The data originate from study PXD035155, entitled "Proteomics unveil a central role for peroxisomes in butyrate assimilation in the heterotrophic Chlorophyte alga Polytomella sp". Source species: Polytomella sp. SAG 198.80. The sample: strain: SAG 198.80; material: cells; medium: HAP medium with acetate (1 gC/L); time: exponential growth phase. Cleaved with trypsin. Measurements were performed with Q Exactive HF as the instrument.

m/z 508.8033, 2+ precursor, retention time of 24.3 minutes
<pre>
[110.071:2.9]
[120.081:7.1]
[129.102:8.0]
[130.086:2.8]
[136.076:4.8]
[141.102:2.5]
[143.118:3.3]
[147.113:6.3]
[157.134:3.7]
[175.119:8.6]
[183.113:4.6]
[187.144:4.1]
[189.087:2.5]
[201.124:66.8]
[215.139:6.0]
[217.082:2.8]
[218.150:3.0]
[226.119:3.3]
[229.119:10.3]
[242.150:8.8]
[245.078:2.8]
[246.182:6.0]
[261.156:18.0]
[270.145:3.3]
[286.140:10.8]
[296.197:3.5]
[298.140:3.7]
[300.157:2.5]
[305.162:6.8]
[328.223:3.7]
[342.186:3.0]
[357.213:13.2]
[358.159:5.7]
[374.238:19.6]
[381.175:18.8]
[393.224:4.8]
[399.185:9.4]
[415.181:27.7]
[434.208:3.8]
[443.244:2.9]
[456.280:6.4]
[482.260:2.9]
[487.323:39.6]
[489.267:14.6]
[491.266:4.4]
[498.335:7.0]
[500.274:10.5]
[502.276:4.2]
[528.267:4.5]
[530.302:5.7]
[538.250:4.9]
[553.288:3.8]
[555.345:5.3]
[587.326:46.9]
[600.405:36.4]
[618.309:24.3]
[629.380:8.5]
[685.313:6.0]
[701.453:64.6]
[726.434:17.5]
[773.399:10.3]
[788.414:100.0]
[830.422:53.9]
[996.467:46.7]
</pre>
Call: ESVTLLQVK (prob. 0.99)
PTMs: none; Elemental formula: C45H81N11O15; Calculated mass: 1015.5914 Da; Intensity explained: 26%
Fragment assignments: 129.102 [y1-H2O]; 130.086 [y1-NH3]; 147.113 [y1]; 189.087 [a2]; 217.082 [b2]; 246.182 [y2]; 298.140 [b3-H2O]; 328.223 [internal TLL]; 357.213 [y3-NH3]; 374.238 [y3]; 399.185 [b4-H2O]; 456.280 [internal TLLQ]; 487.323 [y4]; 600.405 [y5]; 701.453 [y6]